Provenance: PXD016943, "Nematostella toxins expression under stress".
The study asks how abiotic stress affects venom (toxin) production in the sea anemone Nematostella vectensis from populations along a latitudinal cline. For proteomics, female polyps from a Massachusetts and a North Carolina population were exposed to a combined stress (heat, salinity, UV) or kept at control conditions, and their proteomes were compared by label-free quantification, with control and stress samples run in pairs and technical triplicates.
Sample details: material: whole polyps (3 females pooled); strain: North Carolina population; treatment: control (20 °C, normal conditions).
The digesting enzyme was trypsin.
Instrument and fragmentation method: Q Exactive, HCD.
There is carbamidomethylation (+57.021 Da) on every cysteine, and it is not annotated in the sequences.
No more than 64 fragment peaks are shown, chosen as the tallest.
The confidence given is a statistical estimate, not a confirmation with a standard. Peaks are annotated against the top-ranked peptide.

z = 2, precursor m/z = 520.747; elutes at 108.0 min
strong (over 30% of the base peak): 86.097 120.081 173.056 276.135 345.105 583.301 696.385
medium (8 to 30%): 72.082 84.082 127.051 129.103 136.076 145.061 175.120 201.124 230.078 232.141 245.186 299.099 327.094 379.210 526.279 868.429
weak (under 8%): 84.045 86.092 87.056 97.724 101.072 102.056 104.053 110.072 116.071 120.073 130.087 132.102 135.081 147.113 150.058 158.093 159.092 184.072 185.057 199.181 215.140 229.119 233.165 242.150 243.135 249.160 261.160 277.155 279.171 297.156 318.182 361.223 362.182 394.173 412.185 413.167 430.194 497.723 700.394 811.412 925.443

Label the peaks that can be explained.
y1 +R 175.120
y2 +G 232.141
y3 +F 379.210
y4 +F 526.279
y5 +G 583.301
y6 +L 696.385
y7 +D 811.412
y8 +G 868.429
b2 +N(deam)G 173.056
b3 +G 230.078
b4 +D 345.105
y1-NH3 158.093
y3-NH3 362.182
b4-H2O 327.094
a2 145.061
internal DL-CO 201.124
internal DL 229.119
internal LGF 318.182
imm L/I 86.097
imm F 120.081

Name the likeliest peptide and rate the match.
N(deam)GGDLGFFGR (confidence 0.99)

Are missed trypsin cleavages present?
Count: 0.

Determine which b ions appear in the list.
b2, b3 and b4.

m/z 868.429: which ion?
The signal at m/z 868.429 is annotated y8: the last 8 residues (GDLGFFGR), charge 1+.